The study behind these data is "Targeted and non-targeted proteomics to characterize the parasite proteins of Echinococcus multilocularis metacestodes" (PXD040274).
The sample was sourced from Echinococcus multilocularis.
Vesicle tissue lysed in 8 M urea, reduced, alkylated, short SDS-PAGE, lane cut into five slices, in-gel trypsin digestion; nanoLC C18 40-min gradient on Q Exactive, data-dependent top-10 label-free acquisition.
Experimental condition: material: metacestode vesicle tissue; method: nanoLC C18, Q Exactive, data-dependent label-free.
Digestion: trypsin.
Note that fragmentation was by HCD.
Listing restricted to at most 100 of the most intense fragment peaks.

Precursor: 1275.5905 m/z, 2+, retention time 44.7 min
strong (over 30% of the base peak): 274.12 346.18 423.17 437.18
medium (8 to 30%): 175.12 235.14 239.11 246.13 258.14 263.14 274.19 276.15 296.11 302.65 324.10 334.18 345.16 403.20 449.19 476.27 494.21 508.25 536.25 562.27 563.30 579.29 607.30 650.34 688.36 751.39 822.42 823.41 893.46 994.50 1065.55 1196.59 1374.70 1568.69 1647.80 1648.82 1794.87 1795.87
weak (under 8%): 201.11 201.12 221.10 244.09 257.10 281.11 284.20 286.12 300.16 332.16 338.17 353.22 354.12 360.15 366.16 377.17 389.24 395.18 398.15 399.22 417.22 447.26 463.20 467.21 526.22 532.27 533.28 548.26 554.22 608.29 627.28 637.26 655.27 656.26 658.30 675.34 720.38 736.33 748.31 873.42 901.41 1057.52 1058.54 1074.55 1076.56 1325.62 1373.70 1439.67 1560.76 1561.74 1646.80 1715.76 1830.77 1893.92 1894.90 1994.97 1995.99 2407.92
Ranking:
* LC[Carbamidomethyl]YVALDFENEMATAATSSSLEK | 0.99
Mods: carbamidomethylation on C2
Molecular formula: C109H172N26O40S2
Calculated monoisotopic mass: 2549.1666 Da
Precursor error: -0.0 ppm
Bond coverage: 20 of 22
Peak annotations: 276.15: y2 +EK | 389.24: y3 +L | 476.27: y4 +S | 563.30: y5 +S | 650.34: y6 +S | 751.39: y7 +T | 822.42: y8 +A | 893.46: y9 +A | 994.50: y10 +T | 1065.55: y11 +A | 533.28: y11++ | 1196.59: y12 +M | 1325.62: y13 +E | 1439.67: y14 +N | 1568.69: y15 +E | 1715.76: y16 +F | 1830.77: y17 +D | 1057.52: y20++ +VAL | 274.12: b2 +LC[Carbamidomethyl] | 437.18: b3 +Y | 536.25: b4 +V | 607.30: b5 +A | 720.38: b6 +L | 258.14: y2-H2O | 246.13: a2 | 579.29: a5 | 201.12: int SL | 235.14: int YV-CO | 244.09: int EN | 263.14: int YV | 284.20: int VAL | 296.11: int C[Carbamidomethyl]Y-CO | 300.16: int ALD | 324.10: int C[Carbamidomethyl]Y | 334.18: int YVA | 423.17: int C[Carbamidomethyl]YV | 447.26: int YVAL | 494.21: int C[Carbamidomethyl]YVA